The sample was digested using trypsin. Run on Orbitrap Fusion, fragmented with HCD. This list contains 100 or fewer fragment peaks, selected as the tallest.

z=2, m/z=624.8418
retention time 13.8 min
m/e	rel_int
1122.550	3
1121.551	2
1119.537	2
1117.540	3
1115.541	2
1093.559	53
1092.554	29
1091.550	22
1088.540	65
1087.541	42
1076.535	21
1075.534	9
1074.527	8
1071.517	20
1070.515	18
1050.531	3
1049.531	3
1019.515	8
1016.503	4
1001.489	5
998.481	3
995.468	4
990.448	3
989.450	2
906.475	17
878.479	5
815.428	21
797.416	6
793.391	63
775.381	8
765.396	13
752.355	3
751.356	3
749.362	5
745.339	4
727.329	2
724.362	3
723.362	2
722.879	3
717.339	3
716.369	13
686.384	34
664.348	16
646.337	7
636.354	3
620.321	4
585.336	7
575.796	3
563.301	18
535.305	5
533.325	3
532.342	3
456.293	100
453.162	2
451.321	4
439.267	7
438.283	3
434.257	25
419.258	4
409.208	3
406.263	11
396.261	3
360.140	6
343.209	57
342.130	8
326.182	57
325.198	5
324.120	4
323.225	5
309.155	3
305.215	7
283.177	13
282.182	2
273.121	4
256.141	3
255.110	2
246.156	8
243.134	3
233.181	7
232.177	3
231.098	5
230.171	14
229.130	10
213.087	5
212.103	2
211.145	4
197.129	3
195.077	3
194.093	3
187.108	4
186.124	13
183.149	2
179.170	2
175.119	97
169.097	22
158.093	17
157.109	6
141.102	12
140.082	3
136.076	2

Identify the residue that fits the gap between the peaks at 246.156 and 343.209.
A gap of 97.053 fits proline (P), residue mass 97.053.

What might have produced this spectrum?
1. (+304.21)-EETEIPAR (prob. 99%)

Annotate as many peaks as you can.
175.119 -> y1, 246.156 -> y2, 343.209 -> y3, 456.293 -> y4, 585.336 -> y5, 686.384 -> y6, 815.428 -> y7, 434.257 -> b1, 563.301 -> b2, 664.348 -> b3, 793.391 -> b4, 906.475 -> b5, 157.109 -> y1-H2O, 158.093 -> y1-NH3, 229.130 -> y2-NH3, 325.198 -> y3-H2O, 326.182 -> y3-NH3, 438.283 -> y4-H2O, 439.267 -> y4-NH3, 797.416 -> y7-H2O, 646.337 -> b3-H2O, 775.381 -> b4-H2O, 406.263 -> a1, 535.305 -> a2, 636.354 -> a3, 765.396 -> a4, 878.479 -> a5, 141.102 -> PA-CO internal, 169.097 -> PA internal, 183.149 -> IP-CO internal, 211.145 -> IP internal, 213.087 -> ET-H2O internal, 231.098 -> ET internal, 243.134 -> EI internal, 282.182 -> IPA internal, 342.130 -> ETE-H2O internal, 360.140 -> ETE internal, 305.215 -> cleaved tag

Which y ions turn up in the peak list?
y1, y2, y3, y4, y5, y6 and y7.

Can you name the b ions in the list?
b1, b2, b3, b4 and b5.